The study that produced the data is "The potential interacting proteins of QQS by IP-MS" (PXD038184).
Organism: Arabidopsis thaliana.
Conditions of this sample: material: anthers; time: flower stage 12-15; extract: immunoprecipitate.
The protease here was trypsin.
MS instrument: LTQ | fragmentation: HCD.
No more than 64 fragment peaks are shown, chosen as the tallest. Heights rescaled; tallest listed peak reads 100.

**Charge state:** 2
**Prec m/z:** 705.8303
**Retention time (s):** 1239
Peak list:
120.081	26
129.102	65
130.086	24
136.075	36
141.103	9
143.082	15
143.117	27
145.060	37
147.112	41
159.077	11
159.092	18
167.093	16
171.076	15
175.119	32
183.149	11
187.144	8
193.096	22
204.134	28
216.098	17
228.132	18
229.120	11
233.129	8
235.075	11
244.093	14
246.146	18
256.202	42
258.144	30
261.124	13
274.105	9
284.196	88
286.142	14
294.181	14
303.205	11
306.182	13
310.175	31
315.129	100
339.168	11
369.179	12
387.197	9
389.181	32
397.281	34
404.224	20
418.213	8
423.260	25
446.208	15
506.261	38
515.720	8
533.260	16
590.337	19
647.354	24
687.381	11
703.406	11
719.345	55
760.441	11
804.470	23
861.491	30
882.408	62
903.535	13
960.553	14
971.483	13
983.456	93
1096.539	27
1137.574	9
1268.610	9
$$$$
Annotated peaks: imm. Y (136.075), b2+ (143.082), imm. W (159.092), y1+ (175.119), b3+ (315.129), y4-NH3+ (387.197), y4+ (404.224), y6+ (719.345), y7+ (882.408), y8+ (983.456), y9+ (1096.539)
Top hit: AAD[Carbamidomethyl]LTYWESAAR (favoured, 75%); [Carbamidomethyl]-AADLTYWESAAR (outside chance, 10%)
Too few site-determining ions to place the modification firmly.